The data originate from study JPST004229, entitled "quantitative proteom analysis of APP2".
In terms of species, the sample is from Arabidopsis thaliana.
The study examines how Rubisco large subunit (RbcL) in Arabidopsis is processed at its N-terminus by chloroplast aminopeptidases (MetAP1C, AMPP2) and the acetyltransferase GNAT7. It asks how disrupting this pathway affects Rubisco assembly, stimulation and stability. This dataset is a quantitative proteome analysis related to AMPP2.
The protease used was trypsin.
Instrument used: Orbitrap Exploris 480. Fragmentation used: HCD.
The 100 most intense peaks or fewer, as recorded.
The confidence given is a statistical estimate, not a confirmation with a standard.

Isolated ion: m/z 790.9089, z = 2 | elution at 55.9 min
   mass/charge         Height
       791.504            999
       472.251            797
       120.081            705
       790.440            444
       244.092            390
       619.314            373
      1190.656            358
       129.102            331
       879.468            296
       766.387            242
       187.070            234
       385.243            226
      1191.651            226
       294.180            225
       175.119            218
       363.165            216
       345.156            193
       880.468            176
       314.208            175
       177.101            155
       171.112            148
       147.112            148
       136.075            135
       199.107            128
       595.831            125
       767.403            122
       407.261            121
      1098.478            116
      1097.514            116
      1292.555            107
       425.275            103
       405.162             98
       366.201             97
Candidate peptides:
- ADGFPTILFFPGGNK	very strong, 99%
Elemental formula: C76H109N17O20; Monoisotopic mass: 1579.8035 Da; Cleavages seen: 8 of 14; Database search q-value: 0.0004; Neutral mass: 1579.803 Da; Residues whose order the peaks leave open: A1-D2, P5-I7, P11-N14
What each peak is:
F immonium 120.08
y1-H2O+ 129.10
y1+ 147.11
internal PT-CO 171.11
b2+ 187.07
internal PT 199.11
b3+ 244.09
internal PTIL 425.28
y5+ 472.25
y11++ 595.83
y6+ 619.31
y7+ 766.39
y8+ 879.47
y8+ 13C 880.47
y11+ 1190.66
y11+ 13C 1191.65